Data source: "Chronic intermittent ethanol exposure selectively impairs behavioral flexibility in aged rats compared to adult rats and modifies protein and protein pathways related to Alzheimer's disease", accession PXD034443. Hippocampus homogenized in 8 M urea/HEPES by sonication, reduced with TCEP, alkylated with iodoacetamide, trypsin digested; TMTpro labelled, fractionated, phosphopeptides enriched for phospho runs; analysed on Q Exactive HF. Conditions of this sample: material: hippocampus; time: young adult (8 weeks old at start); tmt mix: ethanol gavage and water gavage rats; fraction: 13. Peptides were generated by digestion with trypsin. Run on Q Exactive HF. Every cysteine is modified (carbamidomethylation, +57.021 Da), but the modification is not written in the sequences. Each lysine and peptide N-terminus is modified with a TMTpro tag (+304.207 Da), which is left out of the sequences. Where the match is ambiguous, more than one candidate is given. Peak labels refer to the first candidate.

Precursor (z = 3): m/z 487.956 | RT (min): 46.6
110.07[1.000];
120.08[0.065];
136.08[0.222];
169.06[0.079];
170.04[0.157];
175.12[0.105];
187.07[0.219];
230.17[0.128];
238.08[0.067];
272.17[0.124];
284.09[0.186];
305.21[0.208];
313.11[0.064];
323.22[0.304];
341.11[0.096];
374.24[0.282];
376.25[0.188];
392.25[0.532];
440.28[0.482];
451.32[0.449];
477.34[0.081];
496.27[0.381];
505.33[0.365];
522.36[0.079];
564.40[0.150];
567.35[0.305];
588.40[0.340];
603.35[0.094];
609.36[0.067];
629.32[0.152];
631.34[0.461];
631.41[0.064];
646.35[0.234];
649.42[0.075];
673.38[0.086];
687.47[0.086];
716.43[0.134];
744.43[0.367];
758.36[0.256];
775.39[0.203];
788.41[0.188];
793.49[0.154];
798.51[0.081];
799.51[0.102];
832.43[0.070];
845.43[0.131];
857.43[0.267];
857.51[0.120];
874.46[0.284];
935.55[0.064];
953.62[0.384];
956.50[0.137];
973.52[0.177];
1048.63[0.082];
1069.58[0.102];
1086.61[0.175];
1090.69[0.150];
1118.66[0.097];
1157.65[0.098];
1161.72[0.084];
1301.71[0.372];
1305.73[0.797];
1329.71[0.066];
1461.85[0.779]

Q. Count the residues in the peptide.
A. The peptide has 10 residues.

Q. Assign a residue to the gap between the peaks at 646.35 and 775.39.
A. The spacing of 129.04 matches glutamate (E), whose residue mass is 129.04.

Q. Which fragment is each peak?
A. 175.12 y1, 272.17 y2, 305.21 tag ion, 376.25 b1, 588.40 b3, 629.32 y5-NH3, 646.35 y5, 687.47 b4, 758.36 y6-NH3, 775.39 y6, 798.51 b5-H2O, 857.43 y7-NH3, 874.46 y7, 956.50 y8-NH3, 973.52 y8, 1069.58 y9-NH3, 1086.61 y9, 1461.85 precursor

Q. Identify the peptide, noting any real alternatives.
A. ALVVEMSRPR
Confidence: 99%

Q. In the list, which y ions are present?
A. y1, y2, y5, y6, y7, y8 and y9.